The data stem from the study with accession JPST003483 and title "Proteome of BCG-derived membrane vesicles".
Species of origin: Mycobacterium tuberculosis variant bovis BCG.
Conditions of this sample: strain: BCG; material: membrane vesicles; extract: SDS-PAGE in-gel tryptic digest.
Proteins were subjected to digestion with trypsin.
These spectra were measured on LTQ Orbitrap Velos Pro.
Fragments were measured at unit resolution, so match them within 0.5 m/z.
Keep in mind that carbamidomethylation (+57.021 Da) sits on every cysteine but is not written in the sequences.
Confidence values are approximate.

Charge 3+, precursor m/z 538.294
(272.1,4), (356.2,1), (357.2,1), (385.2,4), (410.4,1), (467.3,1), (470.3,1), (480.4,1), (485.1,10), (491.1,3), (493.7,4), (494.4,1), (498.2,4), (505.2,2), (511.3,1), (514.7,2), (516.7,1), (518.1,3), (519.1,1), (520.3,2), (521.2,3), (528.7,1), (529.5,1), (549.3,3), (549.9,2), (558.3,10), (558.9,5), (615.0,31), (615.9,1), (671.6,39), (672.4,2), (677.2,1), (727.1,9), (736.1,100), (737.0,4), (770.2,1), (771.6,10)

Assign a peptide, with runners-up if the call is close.
AAELLEQFSLVHAGK
ID confidence: confident, 99%

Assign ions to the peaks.
y13^2+ (736.1) | y12^2+ (671.6) | y11^2+ (615.0) | y9-H2O^2+ or y13-H2O^3+ (485.1) | y10^2+ (558.3) | y14^2+ (771.6) | y13-H2O^2+ (727.1) | b5 (498.2) | y9^2+ (493.7) | b4 (385.2) | b3 (272.1) | y13^3+ (491.1) | y10-H2O^2+ (549.3) | y14^3+ (514.7)

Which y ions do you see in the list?
y9, y10, y11, y12, y13 and y14.

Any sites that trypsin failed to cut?
The peptide contains none.

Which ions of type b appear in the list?
b3, b4 and b5.